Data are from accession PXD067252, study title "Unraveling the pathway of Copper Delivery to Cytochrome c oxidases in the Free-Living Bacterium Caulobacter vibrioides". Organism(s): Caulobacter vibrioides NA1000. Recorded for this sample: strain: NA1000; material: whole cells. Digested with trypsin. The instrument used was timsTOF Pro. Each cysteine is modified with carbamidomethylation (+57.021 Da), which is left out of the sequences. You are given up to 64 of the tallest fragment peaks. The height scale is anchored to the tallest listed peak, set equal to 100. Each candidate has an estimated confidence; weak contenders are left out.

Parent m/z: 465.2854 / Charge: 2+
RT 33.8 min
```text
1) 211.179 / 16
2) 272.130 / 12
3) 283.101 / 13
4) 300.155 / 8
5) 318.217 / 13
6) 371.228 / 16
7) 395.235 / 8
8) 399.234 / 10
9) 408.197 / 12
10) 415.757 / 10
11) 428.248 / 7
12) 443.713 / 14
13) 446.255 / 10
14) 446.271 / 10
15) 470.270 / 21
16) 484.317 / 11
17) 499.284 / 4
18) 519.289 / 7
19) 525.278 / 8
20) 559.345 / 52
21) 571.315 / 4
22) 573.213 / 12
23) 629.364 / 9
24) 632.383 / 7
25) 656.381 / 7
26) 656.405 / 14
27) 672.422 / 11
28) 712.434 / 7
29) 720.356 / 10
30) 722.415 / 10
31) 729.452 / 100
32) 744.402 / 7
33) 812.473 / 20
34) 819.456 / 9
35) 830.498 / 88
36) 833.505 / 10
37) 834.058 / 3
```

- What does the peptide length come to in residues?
  It contains 9 residues.

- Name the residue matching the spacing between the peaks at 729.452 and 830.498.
  The residue mass of threonine (T) is 101.048, which matches the gap of 101.046.

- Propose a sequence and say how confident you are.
  VTGLIEGLK
Probability correct: 0.99

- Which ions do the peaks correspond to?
  internal IEG (300.155), b4 (371.228), y8^2 (415.757), y4-H2O (428.248), y4 (446.255), b5 (484.317), y5 (559.345), y6 (672.422), y7-NH3 (712.434), y7 (729.452), y8-H2O (812.473), y8 (830.498)

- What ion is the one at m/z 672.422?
  The peak at m/z 672.422 is assigned to y6, which represents the last 6 residues (LIEGLK), charge 1+.